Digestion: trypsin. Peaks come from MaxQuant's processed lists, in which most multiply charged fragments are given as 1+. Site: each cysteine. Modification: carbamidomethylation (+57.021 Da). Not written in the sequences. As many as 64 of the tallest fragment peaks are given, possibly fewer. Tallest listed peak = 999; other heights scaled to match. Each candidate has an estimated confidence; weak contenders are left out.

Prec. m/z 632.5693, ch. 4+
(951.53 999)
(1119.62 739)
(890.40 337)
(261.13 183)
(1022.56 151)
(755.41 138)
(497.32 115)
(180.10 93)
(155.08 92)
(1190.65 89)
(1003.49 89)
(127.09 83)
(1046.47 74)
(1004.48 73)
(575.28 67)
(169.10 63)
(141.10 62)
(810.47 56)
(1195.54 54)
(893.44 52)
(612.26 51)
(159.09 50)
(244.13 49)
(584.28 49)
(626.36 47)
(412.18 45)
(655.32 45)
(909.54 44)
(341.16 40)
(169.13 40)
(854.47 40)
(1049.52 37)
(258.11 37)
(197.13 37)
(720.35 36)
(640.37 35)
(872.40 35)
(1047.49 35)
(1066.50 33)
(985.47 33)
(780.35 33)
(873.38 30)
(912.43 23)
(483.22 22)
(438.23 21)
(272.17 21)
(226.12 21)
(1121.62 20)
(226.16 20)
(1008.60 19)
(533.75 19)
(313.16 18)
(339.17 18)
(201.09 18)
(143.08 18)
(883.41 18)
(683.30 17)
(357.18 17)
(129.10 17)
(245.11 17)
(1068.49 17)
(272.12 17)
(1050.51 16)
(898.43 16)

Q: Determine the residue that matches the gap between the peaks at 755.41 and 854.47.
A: The match is valine (V): gap 99.06, residue mass 99.07.

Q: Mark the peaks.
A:
mz,ion
127.09,a2
141.10,internal AP-CO
143.08,internal AA
155.08,b2
159.09,Imm-W
169.10,internal AP
169.13,internal PV-CO
197.13,internal PV
201.09,internal AE
226.12,internal PQ
226.16,internal KP
244.13,internal N(+0.98)K
258.11,internal ADA
272.12,internal AEA
272.17,y2
313.16,a3
341.16,b3
412.18,internal PQAD
497.32,y4
533.75,b10++
584.28,b5
612.26,internal PQADAE
626.36,y5
755.41,y6
780.35,b16-NH3++
854.47,y7
951.53,y8
1022.56,y9
1066.50,b10
1119.62,y10
1190.65,y11
1195.54,b11

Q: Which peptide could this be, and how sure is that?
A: GPWN(+0.98)KPQADAEAAAPAPVEEPKPR
Chance of being right: 95%